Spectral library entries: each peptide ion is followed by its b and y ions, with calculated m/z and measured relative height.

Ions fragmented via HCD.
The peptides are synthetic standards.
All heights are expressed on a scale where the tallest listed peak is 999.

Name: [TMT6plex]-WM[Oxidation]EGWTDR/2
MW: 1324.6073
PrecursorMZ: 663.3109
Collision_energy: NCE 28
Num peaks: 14
175.119 999 y1+
290.146 60 y2+
391.194 40 y3+
416.250 170 b1+
563.285 40 b2+
577.273 20 y4+
634.294 300 y5+
692.328 140 b3+
749.349 60 b4+
763.337 50 y6+
910.372 50 y7+
935.428 70 b5+
1036.476 40 b6+
1151.503 170 b7+

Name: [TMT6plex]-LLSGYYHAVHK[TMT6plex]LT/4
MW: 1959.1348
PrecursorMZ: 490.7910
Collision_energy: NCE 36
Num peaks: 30
120.066 90 y1+
233.150 130 y2+
343.254 739 b1+
345.548 50 y7+++
364.237 170 y4++
399.903 50 y8+++
449.290 150 y6++
456.338 539 b2+
457.585 240 b10+++
517.819 420 y7++
532.292 569 b7++
543.370 310 b3+
567.811 889 b8++
576.671 380 b11+++
590.407 340 y3+
599.351 270 y8++
600.392 999 b4+
614.366 60 b12+++
617.345 559 b9++
680.882 40 y9++
685.875 90 b10++
709.393 60 y10++
727.466 330 y4+
752.909 80 y11++
763.455 539 b5+
826.535 220 y5+
897.572 190 y6+
926.518 340 b6+
1034.631 20 y7+
1134.615 30 b8+

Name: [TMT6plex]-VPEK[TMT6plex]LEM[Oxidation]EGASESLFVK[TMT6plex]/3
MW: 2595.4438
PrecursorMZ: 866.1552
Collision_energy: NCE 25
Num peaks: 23
329.239 999 b1+
376.276 400 y1+
475.344 200 y2+
513.342 80 b5++
555.334 60 b3+
577.863 230 b6++
622.413 370 y3+
651.381 110 b7++
715.902 260 b8++
744.413 80 b9++
779.931 400 b10++
822.529 240 y5+
823.447 140 b11++
887.969 330 b12++
931.484 130 b13++
951.571 130 y6+
988.027 220 b14++
1021.566 80 y14++
1038.603 200 y7+
1061.561 200 b15++
1111.095 110 b16++
1134.614 789 y16++
1166.662 110 y9+

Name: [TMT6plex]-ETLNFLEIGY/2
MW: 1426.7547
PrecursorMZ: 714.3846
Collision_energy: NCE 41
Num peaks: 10
182.081 100 y1+
239.103 80 y2+
352.187 10 y3+
359.213 80 b1+
460.260 180 b2+
573.345 200 b3+
687.387 999 b4+
834.456 659 b5+
947.540 160 b6+
1076.583 130 b7+

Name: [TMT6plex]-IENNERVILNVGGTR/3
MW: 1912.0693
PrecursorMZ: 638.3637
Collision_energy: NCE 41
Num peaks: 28
175.119 999 y1+
276.167 70 y2+
333.188 110 y3+
343.254 599 b1+
390.210 420 y4+
472.297 500 b2+
489.278 300 y5+
493.267 519 b6++
542.833 360 y10++
586.340 480 b3+
599.343 390 b8++
603.321 659 y6+
607.354 70 y11++
655.885 390 b9++
664.376 110 y12++
700.383 529 b4+
712.907 949 b10++
716.405 849 y7+
721.397 280 y13++
762.441 80 b11++
785.918 210 y14++
790.952 190 b12++
819.462 130 b13++
829.489 769 y8+
928.557 559 y9+
985.526 10 b6+
1084.595 10 b7+
1197.679 50 b8+

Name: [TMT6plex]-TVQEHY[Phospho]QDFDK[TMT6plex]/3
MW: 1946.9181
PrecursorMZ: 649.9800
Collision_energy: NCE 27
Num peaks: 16
376.276 829 y1+
412.727 769 b5++
430.286 70 b2+
491.303 330 y2+
534.242 999 b6++
598.271 659 b7++
631.276 230 y7++
638.371 450 y3+
655.784 989 b8++
687.387 330 b4+
729.319 210 b9++
753.398 440 y4+
786.832 380 b10++
824.446 120 b5+
881.457 250 y5+
1124.486 230 y6+

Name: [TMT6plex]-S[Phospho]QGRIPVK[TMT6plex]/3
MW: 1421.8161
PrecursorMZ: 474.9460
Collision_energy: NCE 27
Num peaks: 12
286.702 150 y3++
343.244 20 y4++
369.678 999 b4++
376.276 180 y1+
397.169 120 b1+
421.295 30 y5++
426.221 529 b5++
449.805 110 y6++
513.835 250 y7++
524.281 20 b7++
572.397 569 y3+
685.481 140 y4+

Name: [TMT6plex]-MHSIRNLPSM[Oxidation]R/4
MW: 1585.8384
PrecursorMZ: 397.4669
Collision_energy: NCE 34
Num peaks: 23
175.119 306 y1+
249.638 275 b2++
253.623 112 y4++
285.500 61 b5+++
293.154 92 b3++
322.154 41 y2+
323.515 296 b6+++
349.696 20 b4++
361.211 775 b1+
393.560 31 b8+++
409.186 275 y3+
409.552 20 y10+++
427.747 204 b5++
445.237 31 y7++
484.768 999 b6++
498.270 143 b2+
501.779 61 y8++
506.239 224 y4+
541.311 418 b7++
545.295 235 y9++
585.302 31 b3+
613.825 20 y10++
633.353 31 b9++